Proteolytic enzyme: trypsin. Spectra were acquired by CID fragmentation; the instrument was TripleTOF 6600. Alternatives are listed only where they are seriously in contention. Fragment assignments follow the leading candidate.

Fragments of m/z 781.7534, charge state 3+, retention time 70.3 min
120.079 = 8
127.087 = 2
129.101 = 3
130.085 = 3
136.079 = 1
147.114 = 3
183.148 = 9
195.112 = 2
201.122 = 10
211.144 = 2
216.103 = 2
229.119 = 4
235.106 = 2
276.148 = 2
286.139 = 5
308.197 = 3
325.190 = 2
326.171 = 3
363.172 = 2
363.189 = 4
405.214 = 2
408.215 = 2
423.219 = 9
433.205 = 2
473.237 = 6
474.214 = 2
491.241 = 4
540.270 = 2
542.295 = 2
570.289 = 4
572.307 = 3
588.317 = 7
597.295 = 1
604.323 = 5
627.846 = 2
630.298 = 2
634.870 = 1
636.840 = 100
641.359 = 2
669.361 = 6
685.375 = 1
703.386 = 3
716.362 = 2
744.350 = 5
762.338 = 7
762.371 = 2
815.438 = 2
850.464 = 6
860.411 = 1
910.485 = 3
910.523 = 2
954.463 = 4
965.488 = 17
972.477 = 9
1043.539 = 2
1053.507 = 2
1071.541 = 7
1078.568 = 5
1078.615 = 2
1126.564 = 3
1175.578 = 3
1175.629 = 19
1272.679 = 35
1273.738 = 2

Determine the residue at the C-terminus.
Lysine (K).

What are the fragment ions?
y(11)^2 = 636.840, y(11) = 1272.679, y(10) = 1175.629, y(8) = 965.488, a(2) = 201.122, internal PI-CO = 183.148, b(10) = 972.477, internal PPID = 423.219, imm. F = 120.079, b(11) = 1071.541, b(8) = 762.338, y(10)^2 = 588.317, internal PPIDFV = 669.361, y(4)-H2O = 473.237, y(7) = 850.464, b(3) = 286.139, y(5) = 604.323, y(9) = 1078.568, b(2) = 229.119, y(3) = 363.189, internal PPIDF = 570.289, b(10)-H2O = 954.463, y(4) = 491.241, internal PID = 326.171, y(1)-NH3 = 130.085, y(1)-H2O = 129.101, y(1) = 147.114, internal PPI = 308.197, internal PIDFV = 572.307, y(6) = 703.386, y(4)-NH3 = 474.214, b(6)-H2O = 630.298, internal PI = 211.144, internal PP = 195.112, b(4) = 433.205, internal FS = 235.106, a(4) = 405.214, y(11)-H2O^2 = 627.846, y(6)-H2O = 685.375

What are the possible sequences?
DIGFSQGGPIVPPIDFVLQSEK (prob. 99%)

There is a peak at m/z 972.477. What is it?
What appears at m/z 972.477 is b(10), namely the first 10 residues (DIGFSQGGPI), charge 1+.

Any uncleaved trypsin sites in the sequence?
No missed sites.

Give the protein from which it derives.
Peptidase A1 domain-containing protein (G4B88_008341, A0A7J6G7A7), residues 332 to 353; the same sequence is also encoded elsewhere (other genes: 2).

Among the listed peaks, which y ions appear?
y1, y3, y4, y5, y6, y7, y8, y9, y10 and y11.